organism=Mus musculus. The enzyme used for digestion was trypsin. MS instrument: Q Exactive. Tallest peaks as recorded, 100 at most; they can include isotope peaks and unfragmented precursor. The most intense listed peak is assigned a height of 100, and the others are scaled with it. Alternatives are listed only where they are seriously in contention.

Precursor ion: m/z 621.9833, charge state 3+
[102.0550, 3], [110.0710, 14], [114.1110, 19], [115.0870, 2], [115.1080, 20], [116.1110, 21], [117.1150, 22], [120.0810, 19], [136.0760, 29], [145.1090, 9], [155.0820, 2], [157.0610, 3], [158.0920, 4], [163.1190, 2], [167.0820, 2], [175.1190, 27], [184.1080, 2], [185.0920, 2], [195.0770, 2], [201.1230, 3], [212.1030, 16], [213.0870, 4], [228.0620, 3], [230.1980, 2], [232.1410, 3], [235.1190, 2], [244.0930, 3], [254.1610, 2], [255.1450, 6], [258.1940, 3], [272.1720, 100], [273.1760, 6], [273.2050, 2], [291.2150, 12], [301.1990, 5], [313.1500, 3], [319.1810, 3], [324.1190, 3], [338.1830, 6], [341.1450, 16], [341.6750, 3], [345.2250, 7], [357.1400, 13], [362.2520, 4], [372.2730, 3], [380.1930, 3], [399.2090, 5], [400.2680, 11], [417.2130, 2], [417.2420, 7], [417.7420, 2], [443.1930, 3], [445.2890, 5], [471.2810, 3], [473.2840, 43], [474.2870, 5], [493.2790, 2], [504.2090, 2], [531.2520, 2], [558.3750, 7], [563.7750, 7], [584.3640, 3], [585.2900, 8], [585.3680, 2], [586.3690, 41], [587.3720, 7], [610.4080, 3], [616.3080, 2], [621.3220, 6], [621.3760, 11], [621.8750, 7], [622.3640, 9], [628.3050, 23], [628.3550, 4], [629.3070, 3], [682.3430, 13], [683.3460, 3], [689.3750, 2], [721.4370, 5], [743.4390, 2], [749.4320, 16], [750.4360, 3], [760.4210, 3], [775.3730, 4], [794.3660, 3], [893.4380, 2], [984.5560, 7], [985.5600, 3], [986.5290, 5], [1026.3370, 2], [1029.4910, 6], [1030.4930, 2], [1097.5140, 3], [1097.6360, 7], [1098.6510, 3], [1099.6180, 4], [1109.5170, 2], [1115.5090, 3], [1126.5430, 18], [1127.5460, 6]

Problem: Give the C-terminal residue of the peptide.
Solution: That is arginine (R).

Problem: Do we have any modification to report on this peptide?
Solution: Yes (an iTRAQ 4-plex tag on the N-terminus).

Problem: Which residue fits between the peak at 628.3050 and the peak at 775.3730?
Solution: With a residue mass of 147.0684, phenylalanine (F) matches the gap of 147.0680.

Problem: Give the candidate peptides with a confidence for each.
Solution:
* (itraq4)-SIQLYPNEFPGSDPR, probability 99%

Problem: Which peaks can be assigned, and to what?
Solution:
| m/z | ion |
|---|---|
| 175.1190 | y1 |
| 272.1720 | y2 |
| 531.2520 | y5 |
| 628.3050 | y6 |
| 775.3730 | y7 |
| 1115.5090 | y10 |
| 232.1410 | b1 |
| 345.2250 | b2 |
| 473.2840 | b3 |
| 586.3690 | b4 |
| 749.4320 | b5 |
| 158.0920 | y1-NH3 |
| 254.1610 | y2-H2O |
| 255.1450 | y2-NH3 |
| 445.2890 | a3 |
| 558.3750 | a4 |
| 721.4370 | a5 |
| 616.3080 | prec-NH3(3+) |
| 155.0820 | internal-PG |
| 184.1080 | internal-PN-CO |
| 185.0920 | internal-DP-CO |
| 212.1030 | internal-PN |
| 213.0870 | internal-DP |
| 244.0930 | internal-NE |
| 341.1450 | internal-PNE |
| 357.1400 | internal-PGSD |
| 504.2090 | internal-YPNE |
| 102.0550 | imm E |
| 120.0810 | imm F |
| 136.0760 | imm Y |
| 145.1090 | tag ion |
| 114.1110 | tag reporter |
| 115.1080 | tag reporter |
| 116.1110 | tag reporter |
| 117.1150 | tag reporter |
| 273.1760 | y2 isotope |
| 474.2870 | b3 isotope |
| 587.3720 | b4 isotope |
| 629.3070 | y6 isotope |
| 750.4360 | b5 isotope |